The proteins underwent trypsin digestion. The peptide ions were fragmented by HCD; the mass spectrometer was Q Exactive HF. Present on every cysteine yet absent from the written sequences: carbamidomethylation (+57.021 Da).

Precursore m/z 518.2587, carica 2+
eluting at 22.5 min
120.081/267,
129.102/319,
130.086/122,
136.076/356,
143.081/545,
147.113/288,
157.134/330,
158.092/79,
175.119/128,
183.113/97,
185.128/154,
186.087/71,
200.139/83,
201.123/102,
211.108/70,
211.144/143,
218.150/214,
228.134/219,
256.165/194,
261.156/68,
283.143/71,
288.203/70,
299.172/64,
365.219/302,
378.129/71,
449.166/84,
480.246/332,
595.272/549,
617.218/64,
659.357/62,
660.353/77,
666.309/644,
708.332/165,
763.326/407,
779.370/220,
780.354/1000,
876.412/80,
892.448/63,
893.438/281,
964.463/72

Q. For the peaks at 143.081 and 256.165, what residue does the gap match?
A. The distance between the peaks is 113.084, which fits the residue mass of leucine or isoleucine (L/I), 113.084.

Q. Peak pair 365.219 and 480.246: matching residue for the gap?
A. Gap 115.027: aspartate (D), residue mass 115.027.

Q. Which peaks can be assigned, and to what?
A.
mz,ion
147.113,y1
218.150,y2
365.219,y3
480.246,y4
595.272,y5
666.309,y6
780.354,y7
893.438,y8
143.081,b2
256.165,b3
129.102,y1-H2O
130.086,y1-NH3
200.139,y2-H2O
201.123,y2-NH3
763.326,y7-NH3
876.412,y8-NH3
157.134,internal-AL-CO
158.092,internal-NA-CO
185.128,internal-AL
186.087,internal-NA
228.134,internal-LN
299.172,internal-ALN
378.129,internal-N(deam)DF
449.166,internal-AN(deam)DF
120.081,imm(F)

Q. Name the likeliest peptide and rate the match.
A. AALNAN(deam)DFAK, 99%

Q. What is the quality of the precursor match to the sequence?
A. Theory gives m/z 518.2589; the error is then -0.4 ppm.

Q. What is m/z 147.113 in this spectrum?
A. mz=147.113; ion=y1; description=the last residue (K), charge 1+

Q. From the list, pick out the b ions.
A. b2 and b3.

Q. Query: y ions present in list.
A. y1, y2, y3, y4, y5, y6, y7 and y8.